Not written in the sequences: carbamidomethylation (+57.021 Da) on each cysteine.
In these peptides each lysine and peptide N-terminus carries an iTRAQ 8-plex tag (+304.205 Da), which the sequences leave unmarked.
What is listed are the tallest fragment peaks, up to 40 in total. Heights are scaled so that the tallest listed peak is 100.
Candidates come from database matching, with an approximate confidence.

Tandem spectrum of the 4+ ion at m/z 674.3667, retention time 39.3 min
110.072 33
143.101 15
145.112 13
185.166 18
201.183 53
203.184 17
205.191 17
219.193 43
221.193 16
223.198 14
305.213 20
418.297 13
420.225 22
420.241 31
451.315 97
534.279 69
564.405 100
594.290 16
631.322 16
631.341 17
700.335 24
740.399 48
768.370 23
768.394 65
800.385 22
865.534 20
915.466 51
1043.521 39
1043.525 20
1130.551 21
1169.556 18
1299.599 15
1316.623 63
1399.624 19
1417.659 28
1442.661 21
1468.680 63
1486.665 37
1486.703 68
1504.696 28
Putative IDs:
1) DNPHFQSGETSIVISDVLK (99%)
Modified residues: only the fixed ones
Chemical formula: C105[13C]14H192N30[15N]2O38
Mass error: -4.0 ppm
Bonds covered: 14 of 18
From protein: Tight junction protein 1 (TJP1, A0ABI7WLL3)
Residues: 270-288
Taxon: Felis catus
Order taken from the database: I12-I14, S15-V17
Assignments: 564.405 [y2] | 451.315 [y1] | 534.279 [b2] | 1486.703 [b11-H2O] | 768.394 [b4] | 1316.623 [b9] | 915.466 [b5] | 740.399 [a4] | 1043.521 [b6] | 110.072 [H immonium] | 420.241 [b1] | 1504.696 [b11] | 1417.659 [b10] | 700.335 [b10-H2O 2+] | 800.385 [b12-H2O 2+] | 1130.551 [b7] | 305.213 [cleaved tag] | 865.534 [y5] | 1169.556 [b8-H2O] | 631.341 [b3] | 594.290 [b8 2+] | 1299.599 [b9-NH3]

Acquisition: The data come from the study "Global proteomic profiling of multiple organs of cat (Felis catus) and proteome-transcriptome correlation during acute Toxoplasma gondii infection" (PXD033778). The sample was taken from Felis catus. Protein cleavage by trypsin. Mass spectrometer used: TripleTOF 5600.